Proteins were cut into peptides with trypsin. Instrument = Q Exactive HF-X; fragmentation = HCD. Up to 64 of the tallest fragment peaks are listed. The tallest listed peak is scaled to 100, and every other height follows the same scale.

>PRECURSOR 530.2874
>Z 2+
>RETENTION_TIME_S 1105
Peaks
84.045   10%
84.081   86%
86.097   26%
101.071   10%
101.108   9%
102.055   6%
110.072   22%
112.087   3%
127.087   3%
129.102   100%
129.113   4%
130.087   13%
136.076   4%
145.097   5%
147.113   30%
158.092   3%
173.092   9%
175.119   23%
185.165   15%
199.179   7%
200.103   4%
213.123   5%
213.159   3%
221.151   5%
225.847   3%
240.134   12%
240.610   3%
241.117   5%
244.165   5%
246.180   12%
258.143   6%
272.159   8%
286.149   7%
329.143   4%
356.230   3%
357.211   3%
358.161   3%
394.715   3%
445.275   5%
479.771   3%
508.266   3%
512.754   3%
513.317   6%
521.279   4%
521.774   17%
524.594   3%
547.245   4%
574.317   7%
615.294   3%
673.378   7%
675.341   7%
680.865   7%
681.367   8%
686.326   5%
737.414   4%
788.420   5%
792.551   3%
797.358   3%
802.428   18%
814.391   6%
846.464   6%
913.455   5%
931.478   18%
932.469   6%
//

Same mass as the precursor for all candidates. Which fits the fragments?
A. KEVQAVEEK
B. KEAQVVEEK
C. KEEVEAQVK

KEEVEAQVK (C). Matched b and y fragment ions: 6 for A, 5 for B and 12 for C.

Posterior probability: 99%
Annotation: 84.045 [imm(E-H2O)]; 84.081 [imm(K-NH3)]; 101.071 [imm(Q)]; 101.108 [a1]; 102.055 [imm(E)]; 129.102 [y1-H2O]; 130.087 [y1-NH3]; 147.113 [y1]; 240.134 [b2-H2O]; 241.117 [b2-NH3]; 246.180 [y2]; 258.143 [b2]; 329.143 [EAQ internal]; 356.230 [y3-H2O]; 357.211 [y3-NH3]; 358.161 [EEV internal]; 445.275 [y4]; 521.279 [p-H2O^2]; 521.774 [p-NH3^2]; 574.317 [y5]; 615.294 [b5]; 673.378 [y6]; 686.326 [b6]; 797.358 [b7-NH3]; 802.428 [y7]; 814.391 [b7]; 913.455 [b8]; 931.478 [y8]